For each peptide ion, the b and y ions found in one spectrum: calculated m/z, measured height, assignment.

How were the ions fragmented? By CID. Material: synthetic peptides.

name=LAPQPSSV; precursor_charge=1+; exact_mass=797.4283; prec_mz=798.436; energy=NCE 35
mass = 389.203 RelativeIntensity = 34.0 label = y4+
mass = 410.240 RelativeIntensity = 7.0 label = b4+
mass = 594.325 RelativeIntensity = 2.0 label = b6+
mass = 614.314 RelativeIntensity = 100.0 label = y6+
mass = 681.357 RelativeIntensity = 5.0 label = b7+
mass = 685.352 RelativeIntensity = 2.0 label = y7+

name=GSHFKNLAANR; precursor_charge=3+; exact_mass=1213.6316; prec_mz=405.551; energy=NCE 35
mass = 145.061 RelativeIntensity = 1.4 label = b2+
mass = 175.119 RelativeIntensity = 2.8 label = y1+
mass = 216.122 RelativeIntensity = 2.8 label = y4++
mass = 272.664 RelativeIntensity = 4.2 label = y5++
mass = 279.145 RelativeIntensity = 2.8 label = b5++
mass = 282.120 RelativeIntensity = 9.9 label = b3+
mass = 289.162 RelativeIntensity = 9.9 label = y2+
mass = 329.685 RelativeIntensity = 2.8 label = y6++
mass = 336.167 RelativeIntensity = 12.7 label = b6++
mass = 360.199 RelativeIntensity = 100.0 label = y3+
mass = 392.709 RelativeIntensity = 63.4 label = b7++
mass = 393.733 RelativeIntensity = 84.5 label = y7++
mass = 428.227 RelativeIntensity = 49.3 label = b8++
mass = 429.188 RelativeIntensity = 9.9 label = b4+
mass = 431.236 RelativeIntensity = 100.0 label = y4+
mass = 463.746 RelativeIntensity = 4.2 label = b9++
mass = 467.267 RelativeIntensity = 35.2 label = y8++
mass = 535.796 RelativeIntensity = 15.5 label = y9++
mass = 544.320 RelativeIntensity = 24.0 label = y5+
mass = 557.283 RelativeIntensity = 15.5 label = b5+
mass = 658.363 RelativeIntensity = 7.0 label = y6+
mass = 671.326 RelativeIntensity = 4.2 label = b6+
mass = 784.410 RelativeIntensity = 1.4 label = b7+

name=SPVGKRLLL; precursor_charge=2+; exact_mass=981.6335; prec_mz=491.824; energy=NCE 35
mass = 185.092 RelativeIntensity = 8.1 label = b2+
mass = 245.186 RelativeIntensity = 5.4 label = y2+
mass = 284.160 RelativeIntensity = 9.5 label = b3+
mass = 313.193 RelativeIntensity = 1.4 label = b6++
mass = 341.182 RelativeIntensity = 4.1 label = b4+
mass = 350.247 RelativeIntensity = 4.1 label = y6++
mass = 358.270 RelativeIntensity = 1.4 label = y3+
mass = 369.735 RelativeIntensity = 5.4 label = b7++
mass = 399.782 RelativeIntensity = 37.8 label = y7++
mass = 426.277 RelativeIntensity = 100.0 label = b8++
mass = 448.308 RelativeIntensity = 56.7 label = y8++
mass = 469.277 RelativeIntensity = 18.9 label = b5+
mass = 514.371 RelativeIntensity = 12.2 label = y4+
mass = 625.378 RelativeIntensity = 5.4 label = b6+
mass = 642.466 RelativeIntensity = 9.5 label = y5+
mass = 699.488 RelativeIntensity = 68.9 label = y6+
mass = 738.462 RelativeIntensity = 8.1 label = b7+
mass = 798.556 RelativeIntensity = 21.6 label = y7+
mass = 851.546 RelativeIntensity = 6.8 label = b8+

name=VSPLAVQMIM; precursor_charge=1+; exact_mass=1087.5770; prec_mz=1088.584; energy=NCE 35
mass = 468.282 RelativeIntensity = 4.0 label = b5+
mass = 522.241 RelativeIntensity = 3.0 label = y4+
mass = 567.350 RelativeIntensity = 6.0 label = b6+
mass = 621.310 RelativeIntensity = 1.0 label = y5+
mass = 692.347 RelativeIntensity = 1.0 label = y6+
mass = 695.409 RelativeIntensity = 7.0 label = b7+
mass = 826.449 RelativeIntensity = 32.0 label = b8+
mass = 902.484 RelativeIntensity = 19.0 label = y8+
mass = 939.533 RelativeIntensity = 100.0 label = b9+

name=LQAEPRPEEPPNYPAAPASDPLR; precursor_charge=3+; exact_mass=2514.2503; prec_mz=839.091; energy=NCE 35
mass = 242.150 RelativeIntensity = 1.0 label = b2+
mass = 313.187 RelativeIntensity = 2.0 label = b3+
mass = 378.206 RelativeIntensity = 3.0 label = y7++
mass = 385.256 RelativeIntensity = 9.0 label = y3+
mass = 413.725 RelativeIntensity = 1.0 label = y8++
mass = 442.230 RelativeIntensity = 4.0 label = b4+
mass = 497.769 RelativeIntensity = 16.0 label = y10++
mass = 574.291 RelativeIntensity = 2.0 label = b10++
mass = 579.301 RelativeIntensity = 9.0 label = y11++
mass = 587.315 RelativeIntensity = 2.0 label = y5+
mass = 658.352 RelativeIntensity = 2.0 label = y6+
mass = 679.839 RelativeIntensity = 10.0 label = b12++
mass = 684.849 RelativeIntensity = 2.0 label = y13++
mass = 695.383 RelativeIntensity = 2.0 label = b6+
mass = 733.375 RelativeIntensity = 42.0 label = y14++
mass = 755.405 RelativeIntensity = 61.0 label = y7+
mass = 761.370 RelativeIntensity = 100.0 label = b13++
mass = 797.897 RelativeIntensity = 2.0 label = y15++
mass = 809.897 RelativeIntensity = 10.0 label = b14++
mass = 826.442 RelativeIntensity = 13.0 label = y8+
mass = 845.415 RelativeIntensity = 2.0 label = b15++
mass = 880.934 RelativeIntensity = 53.0 label = b16++
mass = 897.479 RelativeIntensity = 8.0 label = y9+
mass = 910.944 RelativeIntensity = 3.0 label = y17++
mass = 921.479 RelativeIntensity = 4.0 label = b8+
mass = 964.979 RelativeIntensity = 1.0 label = b18++
mass = 994.532 RelativeIntensity = 72.0 label = y10+
mass = 1008.495 RelativeIntensity = 1.0 label = b19++
mass = 1037.521 RelativeIntensity = 27.0 label = y19++
mass = 1050.521 RelativeIntensity = 25.0 label = b9+
mass = 1066.008 RelativeIntensity = 6.0 label = b20++
mass = 1102.043 RelativeIntensity = 5.0 label = y20++
mass = 1137.561 RelativeIntensity = 34.0 label = y21++
mass = 1147.574 RelativeIntensity = 2.0 label = b10+
mass = 1157.595 RelativeIntensity = 4.0 label = y11+
mass = 1271.638 RelativeIntensity = 1.0 label = y12+
mass = 1358.670 RelativeIntensity = 4.0 label = b12+
mass = 1368.691 RelativeIntensity = 1.0 label = y13+
mass = 1521.733 RelativeIntensity = 15.0 label = b13+

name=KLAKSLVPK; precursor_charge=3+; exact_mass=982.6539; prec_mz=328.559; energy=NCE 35
mass = 147.113 RelativeIntensity = 9.4 label = y1+
mass = 221.163 RelativeIntensity = 9.4 label = b4++
mass = 228.663 RelativeIntensity = 3.1 label = y4++
mass = 242.186 RelativeIntensity = 3.1 label = b2+
mass = 244.166 RelativeIntensity = 40.6 label = y2+
mass = 264.679 RelativeIntensity = 3.1 label = b5++
mass = 272.179 RelativeIntensity = 25.0 label = y5++
mass = 313.223 RelativeIntensity = 18.8 label = b3+
mass = 336.226 RelativeIntensity = 6.2 label = y6++
mass = 343.234 RelativeIntensity = 50.0 label = y3+
mass = 370.755 RelativeIntensity = 6.2 label = b7++
mass = 371.745 RelativeIntensity = 31.2 label = y7++
mass = 419.281 RelativeIntensity = 15.6 label = b8++
mass = 428.287 RelativeIntensity = 100.0 label = y8++
mass = 441.318 RelativeIntensity = 46.9 label = b4+
mass = 456.318 RelativeIntensity = 12.5 label = y4+
mass = 543.350 RelativeIntensity = 12.5 label = y5+